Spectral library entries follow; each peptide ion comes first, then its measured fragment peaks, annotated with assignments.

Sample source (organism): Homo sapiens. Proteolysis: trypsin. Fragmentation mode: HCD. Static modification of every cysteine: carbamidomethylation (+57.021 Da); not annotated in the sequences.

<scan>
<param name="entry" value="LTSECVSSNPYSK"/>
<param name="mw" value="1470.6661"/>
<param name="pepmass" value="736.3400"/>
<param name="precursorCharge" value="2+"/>
<mass_to_charge>111.289 115.470 129.103 135.613 136.076 147.113 160.362 165.030 177.864 187.144 197.129 215.139 234.145 284.161 352.186 352.589 377.114 494.261 524.262 667.040 695.338 782.367 783.357 881.431 882.431 1041.469 1042.455 1047.219 1058.159 1215.410 1257.529 1341.296</mass_to_charge>
<I>7.8 7.8 14.4 8.4 14.2 17.9 7.6 10.2 8.5 37.7 9.4 12.9 10.5 16.9 9.7 8.8 11.1 32.8 13.8 9.8 14.2 100.0 12.6 14.2 14.9 43.9 14.5 10.9 9.5 10.0 49.2 11.4</I>
<ion>"" "" "y1-18" "" "Imm-Y" "y1" "" "" "" "a2" "b2-18" "b2" "y2" "b3-18" "" "" "internal-SEC" "y4" "" "" "y6" "y7" "" "y8" "y8 M+1" "y9" "" "" "" "" "y11" ""</ion>
</scan>
P(correct): 0.99